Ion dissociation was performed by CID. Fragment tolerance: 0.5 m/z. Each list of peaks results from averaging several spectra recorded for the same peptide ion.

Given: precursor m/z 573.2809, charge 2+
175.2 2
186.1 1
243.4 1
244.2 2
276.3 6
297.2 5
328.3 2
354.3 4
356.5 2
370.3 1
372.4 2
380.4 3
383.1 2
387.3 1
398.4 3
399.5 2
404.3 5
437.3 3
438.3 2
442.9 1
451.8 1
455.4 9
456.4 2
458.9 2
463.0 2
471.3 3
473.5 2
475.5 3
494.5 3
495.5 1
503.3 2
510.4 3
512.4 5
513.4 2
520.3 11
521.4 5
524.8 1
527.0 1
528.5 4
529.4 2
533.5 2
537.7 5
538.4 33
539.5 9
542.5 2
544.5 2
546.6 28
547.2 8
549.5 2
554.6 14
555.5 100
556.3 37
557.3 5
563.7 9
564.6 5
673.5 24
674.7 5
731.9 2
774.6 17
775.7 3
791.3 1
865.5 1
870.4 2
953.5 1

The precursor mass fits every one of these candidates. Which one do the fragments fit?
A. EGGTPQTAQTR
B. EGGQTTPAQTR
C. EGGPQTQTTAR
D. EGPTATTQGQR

Answer: B, EGGQTTPAQTR.

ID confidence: 99%
Identified fragments: y1 at 175.2, y2 at 276.3, b4-H2O at 354.3, y3 at 404.3, b5-H2O at 455.4, y4 at 475.5, y5-H2O at 554.6, y6 at 673.5, y7 at 774.6, y7 isotope at 775.7